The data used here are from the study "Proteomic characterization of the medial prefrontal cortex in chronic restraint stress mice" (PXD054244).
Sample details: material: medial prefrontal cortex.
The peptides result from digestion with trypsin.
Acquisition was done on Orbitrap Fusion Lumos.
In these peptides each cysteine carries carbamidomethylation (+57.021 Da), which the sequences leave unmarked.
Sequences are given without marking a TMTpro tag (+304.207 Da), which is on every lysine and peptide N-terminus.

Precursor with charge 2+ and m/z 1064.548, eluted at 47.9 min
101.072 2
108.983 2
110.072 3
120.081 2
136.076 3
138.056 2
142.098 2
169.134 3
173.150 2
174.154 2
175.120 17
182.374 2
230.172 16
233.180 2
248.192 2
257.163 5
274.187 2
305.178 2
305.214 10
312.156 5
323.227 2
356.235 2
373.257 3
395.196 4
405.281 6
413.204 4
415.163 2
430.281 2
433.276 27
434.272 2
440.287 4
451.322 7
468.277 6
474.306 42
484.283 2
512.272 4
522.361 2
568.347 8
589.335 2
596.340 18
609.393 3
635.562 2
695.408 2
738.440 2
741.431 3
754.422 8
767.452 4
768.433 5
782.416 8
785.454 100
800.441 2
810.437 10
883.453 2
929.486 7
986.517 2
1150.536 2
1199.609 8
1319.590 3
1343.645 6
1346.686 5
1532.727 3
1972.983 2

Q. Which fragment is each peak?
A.
175.120 y1
274.187 y2
373.257 y3
474.306 y4
589.335 y5
785.454 y7
1199.609 y11
1346.686 y12
433.276 b1
596.340 b2
782.416 b3
929.486 b4
986.517 b5
1343.645 b8
257.163 y2-NH3
356.235 y3-NH3
767.452 y7-H2O
768.433 y7-NH3
883.453 y8-NH3
405.281 a1
568.347 a2
754.422 a3
312.156 int(DPV)
413.204 int(PVDT)
415.163 int(GNQD)
512.272 int(PVDTV)
101.072 imm. Q
120.081 imm. F
136.076 imm. Y
305.214 cleaved tag

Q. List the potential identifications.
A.
1) QYWFGNQDPVDTVVR | 0.99

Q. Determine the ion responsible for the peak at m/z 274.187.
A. It is y2 at m/z 274.187: the last 2 residues (VR), charge 1+.

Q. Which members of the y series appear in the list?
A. y1, y2, y3, y4, y5, y7, y11 and y12.